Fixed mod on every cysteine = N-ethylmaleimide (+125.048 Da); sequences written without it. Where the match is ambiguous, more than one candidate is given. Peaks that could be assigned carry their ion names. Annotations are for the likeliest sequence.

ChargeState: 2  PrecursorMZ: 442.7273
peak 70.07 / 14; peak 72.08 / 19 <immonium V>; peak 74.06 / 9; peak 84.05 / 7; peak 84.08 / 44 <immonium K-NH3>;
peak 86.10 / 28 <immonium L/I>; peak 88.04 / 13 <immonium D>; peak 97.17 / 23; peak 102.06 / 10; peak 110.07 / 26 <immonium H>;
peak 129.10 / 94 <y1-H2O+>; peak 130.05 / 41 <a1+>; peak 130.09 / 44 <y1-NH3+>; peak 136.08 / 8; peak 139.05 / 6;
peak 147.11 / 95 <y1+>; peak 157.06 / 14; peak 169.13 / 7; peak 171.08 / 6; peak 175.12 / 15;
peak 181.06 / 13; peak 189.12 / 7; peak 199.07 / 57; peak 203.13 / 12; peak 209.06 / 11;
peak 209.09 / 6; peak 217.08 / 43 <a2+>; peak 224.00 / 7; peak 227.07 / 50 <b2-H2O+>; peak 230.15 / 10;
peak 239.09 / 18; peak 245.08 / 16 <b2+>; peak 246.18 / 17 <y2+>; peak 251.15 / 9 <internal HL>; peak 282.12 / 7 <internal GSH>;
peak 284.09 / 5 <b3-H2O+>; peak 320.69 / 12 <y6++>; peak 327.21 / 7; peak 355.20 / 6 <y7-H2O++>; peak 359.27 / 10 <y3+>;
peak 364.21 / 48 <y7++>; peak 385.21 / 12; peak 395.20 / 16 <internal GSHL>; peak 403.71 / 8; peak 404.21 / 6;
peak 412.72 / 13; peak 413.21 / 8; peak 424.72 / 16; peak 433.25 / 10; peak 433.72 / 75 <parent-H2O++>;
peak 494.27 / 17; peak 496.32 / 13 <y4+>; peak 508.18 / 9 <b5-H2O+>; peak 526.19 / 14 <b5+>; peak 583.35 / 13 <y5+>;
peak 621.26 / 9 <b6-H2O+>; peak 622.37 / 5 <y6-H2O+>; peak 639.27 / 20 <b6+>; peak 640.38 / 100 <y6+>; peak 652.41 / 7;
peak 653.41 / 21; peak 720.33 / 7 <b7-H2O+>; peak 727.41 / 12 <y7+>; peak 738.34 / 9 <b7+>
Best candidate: [Acetyl]-DSGSHLVK (confidence 85%)
Chemical formula: C37H61N11O14
Monoisotopic mass: 883.4399 Da
Error: +0.1 ppm
Intensity explained: 71%
Backbone bonds with an ion: 7 of 7
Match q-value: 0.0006

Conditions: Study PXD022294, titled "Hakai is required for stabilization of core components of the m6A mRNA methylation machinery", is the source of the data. The sample originates from Drosophila melanogaster. Experimental condition: strain: S2R+; material: cells; genotype: control knockdown (lacZ dsRNA). Digested with trypsin. Instrument: Q Exactive Plus; fragmentation: HCD.